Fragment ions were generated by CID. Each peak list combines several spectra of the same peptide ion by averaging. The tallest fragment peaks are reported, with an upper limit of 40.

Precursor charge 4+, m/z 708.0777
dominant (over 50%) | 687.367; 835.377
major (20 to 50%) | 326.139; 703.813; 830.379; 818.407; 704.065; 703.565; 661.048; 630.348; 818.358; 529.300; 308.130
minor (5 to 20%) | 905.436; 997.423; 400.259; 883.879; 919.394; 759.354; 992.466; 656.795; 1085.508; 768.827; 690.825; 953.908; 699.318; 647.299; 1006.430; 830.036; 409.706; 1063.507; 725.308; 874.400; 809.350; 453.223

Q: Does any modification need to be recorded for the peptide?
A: No.

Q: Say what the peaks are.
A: 400.259 [y3 +KPR]; 529.300 [y4 +E]; 630.348 [y5 +T]; 687.367 [y6 +G]; 818.407 [y7 +M]; 409.706 [y7 2+]; 905.436 [y8 +S]; 453.223 [y8 2+]; 992.466 [y9 +S]; 1063.507 [y10 +A]; 690.825 [y13 2+ +SVM]; 759.354 [y14 2+ +H]; 835.377 [y23 3+]; 661.048 [y24 4+ +H]; 326.139 [b3 +TSH]; 725.308 [b13 2+]; 768.827 [b14 2+ +S]; 818.358 [b15 2+ +V]; 883.879 [b16 2+ +M]; 919.394 [b17 2+ +A]; 1006.430 [b19 2+ +SS]; 308.130 [b3-H2O]; 809.350 [b15-H2O 2+]; 953.908 [b18-H2O 2+]; 997.423 [b19-H2O 2+]; 703.565 [precursor-H2O 4+]; 703.813 [precursor-NH3 4+]; 704.065 [precursor-NH3 4+ isotope]

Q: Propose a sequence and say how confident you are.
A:
1. TSHPTTESNQTQHSVMASSMGTEKPR, 99%